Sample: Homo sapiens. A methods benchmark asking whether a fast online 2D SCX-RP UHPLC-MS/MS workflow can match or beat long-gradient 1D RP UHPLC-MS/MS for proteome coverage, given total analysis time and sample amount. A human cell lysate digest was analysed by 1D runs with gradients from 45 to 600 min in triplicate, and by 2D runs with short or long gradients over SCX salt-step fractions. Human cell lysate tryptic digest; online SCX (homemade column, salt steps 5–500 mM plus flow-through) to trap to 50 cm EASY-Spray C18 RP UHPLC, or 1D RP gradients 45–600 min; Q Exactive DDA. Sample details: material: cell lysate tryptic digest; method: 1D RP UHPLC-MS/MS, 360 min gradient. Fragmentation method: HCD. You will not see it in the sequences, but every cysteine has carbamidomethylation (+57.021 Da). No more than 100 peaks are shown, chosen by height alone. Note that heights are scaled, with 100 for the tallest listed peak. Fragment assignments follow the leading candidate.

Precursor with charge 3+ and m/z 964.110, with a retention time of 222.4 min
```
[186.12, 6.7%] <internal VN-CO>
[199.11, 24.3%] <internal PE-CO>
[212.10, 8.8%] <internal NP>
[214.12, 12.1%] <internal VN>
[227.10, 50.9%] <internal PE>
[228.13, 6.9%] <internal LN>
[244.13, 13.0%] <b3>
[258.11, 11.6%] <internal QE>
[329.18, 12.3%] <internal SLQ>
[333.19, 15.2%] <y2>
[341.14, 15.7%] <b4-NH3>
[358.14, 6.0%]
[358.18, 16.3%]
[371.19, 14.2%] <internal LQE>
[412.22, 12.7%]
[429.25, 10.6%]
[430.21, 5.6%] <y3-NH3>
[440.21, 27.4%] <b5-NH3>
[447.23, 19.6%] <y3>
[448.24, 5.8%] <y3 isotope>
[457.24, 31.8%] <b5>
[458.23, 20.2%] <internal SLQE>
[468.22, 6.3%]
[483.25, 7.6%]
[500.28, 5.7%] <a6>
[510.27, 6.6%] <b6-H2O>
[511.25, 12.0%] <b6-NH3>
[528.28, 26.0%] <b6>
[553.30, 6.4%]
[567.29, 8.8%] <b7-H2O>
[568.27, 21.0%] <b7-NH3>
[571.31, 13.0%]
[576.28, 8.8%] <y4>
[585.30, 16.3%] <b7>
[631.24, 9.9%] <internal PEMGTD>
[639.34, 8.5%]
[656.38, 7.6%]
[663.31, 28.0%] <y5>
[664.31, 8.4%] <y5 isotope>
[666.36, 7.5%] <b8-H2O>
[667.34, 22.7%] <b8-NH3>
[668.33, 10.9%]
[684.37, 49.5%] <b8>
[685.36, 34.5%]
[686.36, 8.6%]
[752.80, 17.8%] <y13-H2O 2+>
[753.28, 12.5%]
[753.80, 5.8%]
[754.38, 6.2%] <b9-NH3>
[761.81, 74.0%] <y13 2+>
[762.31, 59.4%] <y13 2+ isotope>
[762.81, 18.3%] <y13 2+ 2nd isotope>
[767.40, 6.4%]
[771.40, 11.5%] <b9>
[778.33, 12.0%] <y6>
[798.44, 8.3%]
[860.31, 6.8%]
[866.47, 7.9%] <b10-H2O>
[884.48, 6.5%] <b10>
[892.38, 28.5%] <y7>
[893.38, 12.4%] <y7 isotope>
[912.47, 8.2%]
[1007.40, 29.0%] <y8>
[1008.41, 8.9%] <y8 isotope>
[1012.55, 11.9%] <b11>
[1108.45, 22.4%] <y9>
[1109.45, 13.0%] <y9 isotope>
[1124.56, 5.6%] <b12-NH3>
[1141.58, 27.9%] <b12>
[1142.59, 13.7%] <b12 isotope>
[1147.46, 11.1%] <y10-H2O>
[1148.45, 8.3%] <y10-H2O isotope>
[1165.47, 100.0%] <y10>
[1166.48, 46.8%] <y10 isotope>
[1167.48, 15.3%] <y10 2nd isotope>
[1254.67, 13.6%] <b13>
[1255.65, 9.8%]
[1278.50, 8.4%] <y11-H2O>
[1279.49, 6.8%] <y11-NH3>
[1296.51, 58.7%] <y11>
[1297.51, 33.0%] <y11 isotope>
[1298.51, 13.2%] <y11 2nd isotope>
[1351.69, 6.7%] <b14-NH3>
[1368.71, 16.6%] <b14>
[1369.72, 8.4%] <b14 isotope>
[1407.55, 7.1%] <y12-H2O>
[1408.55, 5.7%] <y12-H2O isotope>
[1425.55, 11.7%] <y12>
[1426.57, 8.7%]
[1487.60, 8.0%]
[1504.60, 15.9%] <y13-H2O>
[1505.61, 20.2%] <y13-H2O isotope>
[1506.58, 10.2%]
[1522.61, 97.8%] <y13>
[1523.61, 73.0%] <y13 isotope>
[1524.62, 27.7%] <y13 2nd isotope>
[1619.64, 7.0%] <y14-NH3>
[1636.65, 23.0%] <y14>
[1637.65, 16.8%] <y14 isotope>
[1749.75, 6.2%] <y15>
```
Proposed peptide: SGVNVAGVSLQELNPEMGTDNDSENWK [high, 99%]
Mods: none | Formula: C120H188N34O47S | Matched intensity: 87% | Bonds covered: 22 of 26 | Organism: Homo sapiens